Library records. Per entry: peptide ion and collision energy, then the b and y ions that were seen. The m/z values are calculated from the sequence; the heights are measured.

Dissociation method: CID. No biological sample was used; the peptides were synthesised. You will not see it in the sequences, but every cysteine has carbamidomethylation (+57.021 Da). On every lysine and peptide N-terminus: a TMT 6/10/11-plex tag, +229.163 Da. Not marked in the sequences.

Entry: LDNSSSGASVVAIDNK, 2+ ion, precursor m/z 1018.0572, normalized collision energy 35
343.254 60 b1
376.276 120 y1
458.281 440 b2
490.319 999 y2
572.324 120 b3
573.340 40 y9(2+)
605.346 340 y3
659.356 100 b4
718.430 260 y4
746.388 130 b5
789.467 579 y5
833.420 110 b6
888.535 390 y6
890.442 130 b7
961.479 270 b8
987.604 150 y7
1048.511 200 b9
1074.636 220 y8
1145.673 70 y9
1147.579 310 b10
1202.694 170 y10
1246.648 500 b11
1289.726 150 y11
1317.685 310 b12
1376.758 110 y12
1430.769 230 b13
1463.790 90 y13
1545.796 779 b14
1577.833 270 y14
1659.839 70 b15
1692.860 90 y15

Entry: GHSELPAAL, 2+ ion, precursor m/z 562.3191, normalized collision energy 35
203.139 10 y2
320.666 10 b4(2+)
371.229 380 y4
377.208 110 b5(2+)
424.251 20 b2
425.735 150 b6(2+)
461.253 789 b7(2+)
484.313 50 y5
496.772 999 b8(2+)
511.283 10 b3
640.325 80 b4
753.409 749 b5
921.499 10 b7

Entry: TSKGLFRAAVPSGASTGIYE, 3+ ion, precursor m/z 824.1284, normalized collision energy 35
311.124 100 y2
582.277 10 y5
624.895 40 b7(2+)
695.932 150 b9(2+)
745.466 569 b10(2+)
763.386 20 y15(2+)
775.508 380 b3
793.993 10 b11(2+)
797.368 20 y8
837.509 40 b12(2+)
866.020 80 b13(2+)
901.538 220 b14(2+)
945.613 180 b5
981.452 140 y10
995.578 160 b16(2+)
1024.089 949 b17(2+)
1027.068 10 y18(2+)
1080.521 999 y11
1162.162 50 b19(2+)
1489.926 30 b10

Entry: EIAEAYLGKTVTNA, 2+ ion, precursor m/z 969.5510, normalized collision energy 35
359.213 180 b1
472.297 190 b2
516.816 10 y8(2+)
543.334 170 b3
672.377 390 b4
698.388 10 y11(2+)
717.424 420 b9(2+)
743.414 360 b5
767.948 370 b10(2+)
817.482 639 b11(2+)
862.520 90 y6
868.006 290 b12(2+)
906.477 380 b6
919.541 430 y7
925.027 999 b13(2+)
1019.561 270 b7
1032.625 230 y8
1076.583 80 b8
1195.688 260 y9
1266.725 250 y10
1395.768 110 y11
1433.840 50 b9
1466.805 160 y12
1534.888 10 b10
1579.889 90 y13